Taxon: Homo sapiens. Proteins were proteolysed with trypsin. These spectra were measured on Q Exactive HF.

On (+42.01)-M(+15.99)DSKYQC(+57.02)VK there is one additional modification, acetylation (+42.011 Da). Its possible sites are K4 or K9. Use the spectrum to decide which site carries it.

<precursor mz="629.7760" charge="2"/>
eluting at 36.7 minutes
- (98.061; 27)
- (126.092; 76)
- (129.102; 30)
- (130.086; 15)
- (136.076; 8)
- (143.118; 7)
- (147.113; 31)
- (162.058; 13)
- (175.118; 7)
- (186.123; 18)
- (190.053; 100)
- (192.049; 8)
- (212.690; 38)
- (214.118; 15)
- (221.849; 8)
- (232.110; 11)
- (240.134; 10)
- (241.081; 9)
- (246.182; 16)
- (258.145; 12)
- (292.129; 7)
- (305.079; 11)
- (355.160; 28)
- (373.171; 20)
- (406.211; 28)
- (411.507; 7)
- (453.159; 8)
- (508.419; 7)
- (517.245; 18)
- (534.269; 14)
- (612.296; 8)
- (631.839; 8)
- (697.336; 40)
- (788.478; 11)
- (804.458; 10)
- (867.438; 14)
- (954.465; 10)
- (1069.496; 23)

The peptide is (+42.01)-M(+15.99)DSK(+42.01)YQC(+57.02)VK, with the modification on K4. The ions y1 at 147.113, y3 at 406.211 and y5 at 697.336 fit K4 and not K9.

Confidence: almost certain
Matched peaks: 126.092 [immonium K(ac)-NH3], 129.102 [y1-H2O], 130.086 [y1-NH3], 136.076 [immonium Y], 143.118 [immonium K(ac)], 147.113 [y1], 162.058 [a1], 190.053 [b1], 240.134 [int. SK(+42.01)-H2O], 241.081 [b2-CH4SO], 246.182 [y2], 258.145 [int. SK(+42.01)], 292.129 [int. YQ], 305.079 [b2], 355.160 [int. DSK(+42.01)-H2O], 373.171 [int. DSK(+42.01)], 406.211 [y3], 517.245 [y4-NH3], 534.269 [y4], 697.336 [y5], 867.438 [y6], 954.465 [y7], 1069.496 [y8]